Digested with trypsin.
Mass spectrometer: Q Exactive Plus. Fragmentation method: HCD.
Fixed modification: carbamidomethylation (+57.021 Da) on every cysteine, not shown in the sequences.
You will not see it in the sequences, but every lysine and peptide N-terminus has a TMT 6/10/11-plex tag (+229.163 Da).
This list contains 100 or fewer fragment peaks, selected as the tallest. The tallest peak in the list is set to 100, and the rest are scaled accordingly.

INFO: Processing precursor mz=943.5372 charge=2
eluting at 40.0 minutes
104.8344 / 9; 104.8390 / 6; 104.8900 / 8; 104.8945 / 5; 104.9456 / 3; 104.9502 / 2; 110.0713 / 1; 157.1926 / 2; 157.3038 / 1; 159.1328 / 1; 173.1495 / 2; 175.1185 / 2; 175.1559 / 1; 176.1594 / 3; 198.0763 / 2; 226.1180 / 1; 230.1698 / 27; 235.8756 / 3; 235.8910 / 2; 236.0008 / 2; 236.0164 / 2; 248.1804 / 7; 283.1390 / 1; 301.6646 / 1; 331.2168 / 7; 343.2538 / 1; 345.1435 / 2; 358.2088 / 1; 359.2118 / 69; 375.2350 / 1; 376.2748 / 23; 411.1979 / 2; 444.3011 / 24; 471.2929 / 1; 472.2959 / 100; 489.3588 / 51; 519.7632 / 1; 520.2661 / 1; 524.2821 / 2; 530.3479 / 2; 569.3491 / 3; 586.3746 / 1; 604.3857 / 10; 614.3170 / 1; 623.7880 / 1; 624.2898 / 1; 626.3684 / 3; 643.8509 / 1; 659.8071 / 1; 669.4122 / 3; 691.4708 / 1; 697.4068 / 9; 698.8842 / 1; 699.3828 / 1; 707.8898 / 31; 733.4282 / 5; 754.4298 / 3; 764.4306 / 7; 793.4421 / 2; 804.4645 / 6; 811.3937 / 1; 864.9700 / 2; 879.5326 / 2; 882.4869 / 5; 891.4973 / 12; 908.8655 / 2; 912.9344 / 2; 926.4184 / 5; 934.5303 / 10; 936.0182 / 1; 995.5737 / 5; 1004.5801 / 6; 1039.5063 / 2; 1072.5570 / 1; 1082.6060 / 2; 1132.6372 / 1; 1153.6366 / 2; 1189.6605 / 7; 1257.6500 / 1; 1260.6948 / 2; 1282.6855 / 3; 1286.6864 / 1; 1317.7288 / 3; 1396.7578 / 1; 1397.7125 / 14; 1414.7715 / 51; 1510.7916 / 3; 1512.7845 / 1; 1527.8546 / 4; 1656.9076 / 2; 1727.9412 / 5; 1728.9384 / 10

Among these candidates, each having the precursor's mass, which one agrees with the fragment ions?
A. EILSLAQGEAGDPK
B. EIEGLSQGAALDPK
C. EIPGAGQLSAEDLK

Option C.

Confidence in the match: 99%
Annotated peaks:
376.2748,y(1)
489.3588,y(2)
604.3857,y(3)
733.4282,y(4)
804.4645,y(5)
891.4973,y(6)
1004.5801,y(7)
1132.6372,y(8)
1189.6605,y(9)
1260.6948,y(10)
1317.7288,y(11)
1414.7715,y(12)
707.8898,y(12)++
1527.8546,y(13)
764.4306,y(13)++
359.2118,b(1)
472.2959,b(2)
569.3491,b(3)
626.3684,b(4)
697.4068,b(5)
754.4298,b(6)
882.4869,b(7)
995.5737,b(8)
1082.6060,b(9)
1153.6366,b(10)
1282.6855,b(11)
1397.7125,b(12)
1510.7916,b(13)
586.3746,y(3)-H2O
1396.7578,y(12)-H2O
698.8842,y(12)-H2O++
699.3828,y(12)-NH3++
331.2168,a(1)
444.3011,a(2)
669.4122,a(5)
934.5303,p-H2O++
226.1180,internal-PGA
283.1390,internal-PGAG
411.1979,internal-PGAGQ
524.2821,internal-PGAGQL
230.1698,whole tag